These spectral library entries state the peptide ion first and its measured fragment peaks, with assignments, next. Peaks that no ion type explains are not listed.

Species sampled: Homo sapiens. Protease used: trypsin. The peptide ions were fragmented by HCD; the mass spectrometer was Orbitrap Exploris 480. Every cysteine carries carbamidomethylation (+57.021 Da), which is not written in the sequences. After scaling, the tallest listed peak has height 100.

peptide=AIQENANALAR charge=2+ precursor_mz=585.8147
157.134		100 (a2)
175.120		20 (y1)
185.128		28 (b2)
230.113		5 (internal QE-CO)
240.099		7 (internal QE-H2O)
242.151		8 (internal IQ)
246.156		23 (y2)
258.108		14 (internal QE)
313.187		13 (b3)
359.241		14 (y3)
430.277		17 (y4)
484.750		48 (y9-H2O++)
527.295		6 (y5-NH3)
544.320		31 (y5)
615.357		28 (y6)
712.378		7 (y7-NH3)
729.400		67 (y7)
840.433		6 (y8-H2O)
841.420		8 (y8-NH3)
858.442		93 (y8)
968.488		7 (y9-H2O)
969.475		33 (y9-NH3)
986.502		80 (y9)
Probability: 99%